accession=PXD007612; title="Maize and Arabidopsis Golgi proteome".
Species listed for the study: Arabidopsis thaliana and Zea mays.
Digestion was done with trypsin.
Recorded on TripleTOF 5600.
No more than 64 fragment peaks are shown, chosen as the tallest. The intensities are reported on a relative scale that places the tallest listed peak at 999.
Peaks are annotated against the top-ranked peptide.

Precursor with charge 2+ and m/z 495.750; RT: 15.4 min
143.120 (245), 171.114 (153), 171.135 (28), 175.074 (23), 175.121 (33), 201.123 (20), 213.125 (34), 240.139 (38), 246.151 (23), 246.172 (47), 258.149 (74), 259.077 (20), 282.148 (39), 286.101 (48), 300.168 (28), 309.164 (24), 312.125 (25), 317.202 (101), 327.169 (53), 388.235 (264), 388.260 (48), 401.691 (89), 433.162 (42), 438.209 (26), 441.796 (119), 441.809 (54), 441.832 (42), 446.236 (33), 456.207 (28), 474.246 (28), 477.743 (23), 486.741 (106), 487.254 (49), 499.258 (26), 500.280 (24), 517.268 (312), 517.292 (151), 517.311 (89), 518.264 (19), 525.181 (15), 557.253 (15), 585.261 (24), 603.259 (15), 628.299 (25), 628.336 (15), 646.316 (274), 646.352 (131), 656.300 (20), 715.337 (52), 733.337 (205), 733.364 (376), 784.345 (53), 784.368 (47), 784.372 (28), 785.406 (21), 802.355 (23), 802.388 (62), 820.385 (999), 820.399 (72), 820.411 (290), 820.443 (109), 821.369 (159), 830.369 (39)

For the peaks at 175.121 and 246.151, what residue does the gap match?
The gap amounts to 71.030; the matching residue is alanine (A) at residue mass 71.037.

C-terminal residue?
R = arginine.

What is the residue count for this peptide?
10 amino acid residues.

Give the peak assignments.
  143.120 a2
  171.114 b2
  175.074 int SS
  175.121 y1
  201.123 int LS
  240.139 b3-H2O
  246.151 y2
  258.149 b3
  300.168 y3-NH3
  317.202 y3
  327.169 b4-H2O
  388.235 y4
  401.691 y8-H2O++
  433.162 int SSEE
  456.207 b5-H2O
  486.741 p-H2O++
  487.254 p-NH3++
  499.258 y5-H2O
  517.268 y5
  518.264 y5 M+1
  585.261 b6-H2O
  603.259 b6
  628.299 y6-H2O
  646.316 y6
  656.300 b7-H2O
  715.337 y7-H2O
  733.337 y7
  802.355 y8-H2O
  820.385 y8

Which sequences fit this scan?
#1 GLSSEEAAAR, probability 99%